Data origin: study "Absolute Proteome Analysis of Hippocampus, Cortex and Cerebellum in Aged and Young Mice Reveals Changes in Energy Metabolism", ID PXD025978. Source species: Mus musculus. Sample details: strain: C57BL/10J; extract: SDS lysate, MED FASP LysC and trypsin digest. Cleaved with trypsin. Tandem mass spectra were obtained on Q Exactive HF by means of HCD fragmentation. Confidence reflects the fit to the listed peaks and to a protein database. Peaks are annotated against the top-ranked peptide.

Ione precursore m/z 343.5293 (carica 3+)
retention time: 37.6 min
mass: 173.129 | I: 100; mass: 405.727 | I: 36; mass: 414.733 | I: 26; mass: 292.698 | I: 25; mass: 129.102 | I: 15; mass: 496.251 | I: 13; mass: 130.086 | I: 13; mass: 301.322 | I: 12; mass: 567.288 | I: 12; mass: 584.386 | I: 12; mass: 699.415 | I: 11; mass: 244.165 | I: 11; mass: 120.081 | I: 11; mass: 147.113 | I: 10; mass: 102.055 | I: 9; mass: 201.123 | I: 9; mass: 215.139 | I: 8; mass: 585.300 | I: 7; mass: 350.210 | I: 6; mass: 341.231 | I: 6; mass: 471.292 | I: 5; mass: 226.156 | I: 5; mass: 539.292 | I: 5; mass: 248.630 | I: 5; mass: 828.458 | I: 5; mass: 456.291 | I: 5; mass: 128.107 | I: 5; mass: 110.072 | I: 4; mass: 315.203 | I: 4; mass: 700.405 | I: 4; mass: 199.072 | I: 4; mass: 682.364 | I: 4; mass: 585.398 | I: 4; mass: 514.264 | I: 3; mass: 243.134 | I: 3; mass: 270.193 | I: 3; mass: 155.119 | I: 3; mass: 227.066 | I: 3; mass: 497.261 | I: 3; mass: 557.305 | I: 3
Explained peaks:
ion	m/z
imm(E)	102.055
y1-H2O	129.102
y1-NH3	130.086
y1	147.113
a2	173.129
b2	201.123
internal-LE-CO	215.139
y2-H2O	226.156
internal-LE	243.134
y2	244.165
internal-LR	270.193
y5++	292.698
y3	315.203
internal-LRA	341.231
y6++	350.210
y7-H2O++	405.727
y7++	414.733
internal-EDLR	514.264
y5	584.386
y6	699.415
y7	828.458
Likeliest peptide: SLEDLRAPK
Posterior probability: 99%
PTMs: none | Share of listed intensity explained: 74% | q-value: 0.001 | Neutral mass: 1027.566 Da | Order not fixed by the main ion series: S1-L2, L5-R6